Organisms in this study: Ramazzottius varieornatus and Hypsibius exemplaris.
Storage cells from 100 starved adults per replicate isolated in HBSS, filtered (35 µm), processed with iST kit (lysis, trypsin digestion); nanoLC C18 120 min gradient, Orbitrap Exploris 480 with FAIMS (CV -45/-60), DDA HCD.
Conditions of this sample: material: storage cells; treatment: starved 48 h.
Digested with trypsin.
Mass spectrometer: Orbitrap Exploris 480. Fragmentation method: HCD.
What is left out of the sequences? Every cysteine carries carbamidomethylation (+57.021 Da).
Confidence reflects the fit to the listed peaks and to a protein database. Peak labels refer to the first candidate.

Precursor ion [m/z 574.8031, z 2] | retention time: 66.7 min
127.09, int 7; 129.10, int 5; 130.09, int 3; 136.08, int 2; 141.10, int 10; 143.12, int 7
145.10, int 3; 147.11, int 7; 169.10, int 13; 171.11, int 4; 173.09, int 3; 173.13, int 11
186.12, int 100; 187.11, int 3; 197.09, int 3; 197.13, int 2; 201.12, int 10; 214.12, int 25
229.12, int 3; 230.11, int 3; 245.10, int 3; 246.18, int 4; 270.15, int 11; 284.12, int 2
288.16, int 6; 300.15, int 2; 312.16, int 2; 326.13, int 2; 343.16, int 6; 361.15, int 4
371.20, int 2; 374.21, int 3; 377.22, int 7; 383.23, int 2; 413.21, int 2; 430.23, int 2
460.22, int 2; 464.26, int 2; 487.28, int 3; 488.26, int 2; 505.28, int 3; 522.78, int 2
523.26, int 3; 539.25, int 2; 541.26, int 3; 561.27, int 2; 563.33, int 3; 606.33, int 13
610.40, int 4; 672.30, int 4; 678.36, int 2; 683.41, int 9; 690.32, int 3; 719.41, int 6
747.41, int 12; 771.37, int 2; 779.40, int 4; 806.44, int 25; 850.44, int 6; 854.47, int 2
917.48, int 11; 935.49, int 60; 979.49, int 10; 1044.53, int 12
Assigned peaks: a(2) at 186.12 | y(8) at 935.49 | y(7) at 806.44 | b(2) at 214.12 | y(5) at 606.33 | y(8)-H2O at 917.48 | SL-CO internal at 173.13 | SL internal at 201.12 | y(3) at 377.22 | y(1) at 147.11 | y(6) at 719.41 | b(3) at 343.16 | y(1)-H2O at 129.10 | TQM internal at 361.15 | y(2) at 246.18 | y(4) at 505.28 | TQ internal at 230.11 | VE internal at 229.12 | b(2)-NH3 at 197.09 | y(1)-NH3 at 130.09 | y(4)-NH3 at 488.26 | b(3)-NH3 at 326.13 | SLTQ internal at 430.23 | TQMV internal at 460.22
Possible peptides:
1) NVESLTQMVK (very high)
PTMs: none; Theoretical neutral mass: 1147.5907 Da; Precursor mass error: +0.8 ppm; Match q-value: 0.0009; Neutral mass: 1147.592 Da; Order taken from the database: N1-V2